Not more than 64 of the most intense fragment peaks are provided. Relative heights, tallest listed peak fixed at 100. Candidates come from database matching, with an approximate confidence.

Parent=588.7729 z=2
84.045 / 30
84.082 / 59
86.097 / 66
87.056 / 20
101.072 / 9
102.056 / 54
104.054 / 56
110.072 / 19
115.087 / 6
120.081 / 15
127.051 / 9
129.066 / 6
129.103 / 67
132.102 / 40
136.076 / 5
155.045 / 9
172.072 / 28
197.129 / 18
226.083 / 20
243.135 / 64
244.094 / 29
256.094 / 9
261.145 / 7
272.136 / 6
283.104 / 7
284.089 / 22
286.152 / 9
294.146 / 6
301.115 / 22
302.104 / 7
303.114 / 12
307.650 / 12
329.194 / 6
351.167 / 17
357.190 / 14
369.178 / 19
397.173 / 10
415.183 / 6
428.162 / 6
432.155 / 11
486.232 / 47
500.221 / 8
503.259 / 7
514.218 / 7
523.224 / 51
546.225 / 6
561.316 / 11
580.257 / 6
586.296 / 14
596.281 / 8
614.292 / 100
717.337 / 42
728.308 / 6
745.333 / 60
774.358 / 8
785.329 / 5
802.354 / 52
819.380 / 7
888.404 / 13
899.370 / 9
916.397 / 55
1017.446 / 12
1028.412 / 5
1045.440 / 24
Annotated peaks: {"84.045": "imm. E-H2O", "86.097": "imm. L/I", "87.056": "imm. N", "101.072": "imm. Q", "102.056": "imm. E", "104.054": "imm. M", "132.102": "y1", "172.072": "internal GN", "226.083": "internal NE-H2O", "243.135": "y2-H2O", "244.094": "internal NE", "261.145": "y2", "283.104": "internal GNE-H2O", "286.152": "b2", "301.115": "internal GNE", "303.114": "internal MGN", "307.650": "b5++", "329.194": "a3", "357.190": "b3", "415.183": "y4-NH3", "432.155": "internal MGNE", "486.232": "b4", "514.218": "b9-H2O++", "523.224": "b9++", "546.225": "y5-NH3", "580.257": "prec-NH3++", "586.296": "a5", "596.281": "b5-H2O", "614.292": "b5", "717.337": "a6", "728.308": "b6-NH3", "745.333": "b6", "774.358": "a7", "785.329": "b7-NH3", "802.354": "b7", "888.404": "a8", "899.370": "b8-NH3", "916.397": "b8", "1017.446": "a9", "1028.412": "b9-NH3", "1045.440": "b9"}
Rank 1: REAEQMGNEL
P(correct): 99%
Error: +6.1 ppm
Intensity explained: 75%
Bonds covered: 8 of 9
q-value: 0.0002
Organism: Homo sapiens
Stretches of unproven order: R1-E2

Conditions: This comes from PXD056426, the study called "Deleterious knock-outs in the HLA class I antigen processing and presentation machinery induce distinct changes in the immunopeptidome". The sample was taken from Homo sapiens. No digest: the peptides were measured without adding a protease. Fragmentation by HCD; spectra measured on Q Exactive HF.